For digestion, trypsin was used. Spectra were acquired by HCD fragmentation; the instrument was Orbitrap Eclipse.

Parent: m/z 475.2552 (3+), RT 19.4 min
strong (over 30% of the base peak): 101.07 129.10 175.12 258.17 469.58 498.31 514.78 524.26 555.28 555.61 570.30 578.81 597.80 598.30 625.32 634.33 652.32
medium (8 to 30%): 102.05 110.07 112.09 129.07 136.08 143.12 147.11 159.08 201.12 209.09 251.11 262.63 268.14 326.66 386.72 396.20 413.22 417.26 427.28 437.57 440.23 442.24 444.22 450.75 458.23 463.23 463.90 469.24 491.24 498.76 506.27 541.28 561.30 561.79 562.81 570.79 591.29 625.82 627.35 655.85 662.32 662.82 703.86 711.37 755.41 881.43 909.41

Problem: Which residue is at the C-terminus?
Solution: It is arginine (R).

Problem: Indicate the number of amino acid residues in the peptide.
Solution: It has 11 residues.

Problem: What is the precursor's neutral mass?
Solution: Mass (neutral) 1422.744 Da, computed as (m/z − 1.00728) × 3.

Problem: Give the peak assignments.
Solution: 101.07 imm Q, 102.05 imm E, 112.09 imm R-NH3, 175.12 y1, 251.11 b2-NH3, 258.17 y4++, 262.63 b4++, 268.14 b2, 326.66 b5++, 386.72 y6++, 396.20 b3, 427.28 y3-NH3, 442.24 y7-NH3++, 450.75 y7++, 469.24 precursor-H2O+++, 469.58 precursor-NH3+++, 498.31 y4-NH3, 506.27 y8-NH3++, 514.78 y8++, 524.26 b4, 541.28 internal RQQQ, 570.30 y9-NH3++, 578.81 y9++, 625.32 b10++, 627.35 y5-NH3, 652.32 b5, 755.41 y6-NH3, 909.41 b7

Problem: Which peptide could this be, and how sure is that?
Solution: [-17.0265]-QRQQQQEALRR
Match confidence: secure, 99%
Runners-up: none in contention

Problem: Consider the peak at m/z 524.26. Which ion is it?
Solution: Peak at m/z 524.26, assigned b4: the first 4 residues (QRQQ), charge 1+.

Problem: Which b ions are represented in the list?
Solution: b2, b3, b4, b5, b7 and b10.